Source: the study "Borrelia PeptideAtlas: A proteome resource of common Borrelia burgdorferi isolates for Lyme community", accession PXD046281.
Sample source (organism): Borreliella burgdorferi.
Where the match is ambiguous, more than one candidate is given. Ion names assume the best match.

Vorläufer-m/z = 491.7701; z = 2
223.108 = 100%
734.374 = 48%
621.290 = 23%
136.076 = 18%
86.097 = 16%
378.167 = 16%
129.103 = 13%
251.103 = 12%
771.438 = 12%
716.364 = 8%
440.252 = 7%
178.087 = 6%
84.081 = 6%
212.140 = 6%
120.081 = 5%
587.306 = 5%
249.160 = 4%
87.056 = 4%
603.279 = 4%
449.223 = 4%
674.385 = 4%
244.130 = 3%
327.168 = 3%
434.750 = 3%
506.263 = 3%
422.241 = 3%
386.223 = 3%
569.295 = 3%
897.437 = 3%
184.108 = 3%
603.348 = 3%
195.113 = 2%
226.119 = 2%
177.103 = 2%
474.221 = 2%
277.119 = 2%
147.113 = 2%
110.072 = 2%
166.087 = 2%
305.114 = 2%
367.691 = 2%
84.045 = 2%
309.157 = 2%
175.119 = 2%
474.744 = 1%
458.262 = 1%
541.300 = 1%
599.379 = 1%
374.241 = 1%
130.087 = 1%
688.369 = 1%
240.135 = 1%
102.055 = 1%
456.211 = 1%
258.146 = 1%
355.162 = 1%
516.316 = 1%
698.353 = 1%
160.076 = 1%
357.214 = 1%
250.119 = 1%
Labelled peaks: no ion series assigned
Assignment: no peptide assigned
Measured neutral mass: 981.526 Da